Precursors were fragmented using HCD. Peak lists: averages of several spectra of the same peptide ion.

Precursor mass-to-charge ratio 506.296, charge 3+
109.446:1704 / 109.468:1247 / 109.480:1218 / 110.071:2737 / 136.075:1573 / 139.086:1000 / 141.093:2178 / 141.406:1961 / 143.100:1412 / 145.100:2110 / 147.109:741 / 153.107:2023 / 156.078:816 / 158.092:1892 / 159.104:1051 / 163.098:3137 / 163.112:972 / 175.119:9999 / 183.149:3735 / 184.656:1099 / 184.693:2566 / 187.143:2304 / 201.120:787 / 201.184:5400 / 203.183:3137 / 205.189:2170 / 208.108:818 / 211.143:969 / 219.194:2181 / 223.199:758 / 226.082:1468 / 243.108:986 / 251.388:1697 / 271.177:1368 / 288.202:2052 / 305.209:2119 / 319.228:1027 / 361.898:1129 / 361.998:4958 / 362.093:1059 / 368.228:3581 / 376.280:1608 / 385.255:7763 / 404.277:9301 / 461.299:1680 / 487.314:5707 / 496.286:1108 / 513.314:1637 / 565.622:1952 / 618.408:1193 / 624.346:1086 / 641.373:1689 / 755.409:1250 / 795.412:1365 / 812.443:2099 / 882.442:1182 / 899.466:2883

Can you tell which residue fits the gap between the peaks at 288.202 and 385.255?
Difference 97.053, in line with proline (P) (residue mass 97.053).

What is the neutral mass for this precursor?
It comes to 1515.866 Da, via (m/z − 1.00728) × 3.

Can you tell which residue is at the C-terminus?
Arginine, R.

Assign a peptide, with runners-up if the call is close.
- (+304.21)-VTLSGNQQPIR (almost certain)

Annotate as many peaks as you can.
y1 at 175.119 | b1 at 404.277 | y3 at 385.255 | b2-H2O at 487.314 | internal PI-CO at 183.149 | y3-NH3 at 368.228 | y8 at 899.466 | intact tag at 305.209 | y7 at 812.443 | y2 at 288.202 | y1-NH3 at 158.092 | y5 at 641.373 | y4 at 513.314 | a1 at 376.280 | y2-NH3 at 271.177 | y7-NH3 at 795.412 | y6 at 755.409 | b3 at 618.408 | y8-NH3 at 882.442 | y4-NH3 at 496.286 | y5-NH3 at 624.346 | internal NQ at 243.108 | internal PI at 211.143 | internal LS at 201.120

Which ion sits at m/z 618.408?
m/z 618.408 represents b3, namely the first 3 residues (VTL), charge 1+.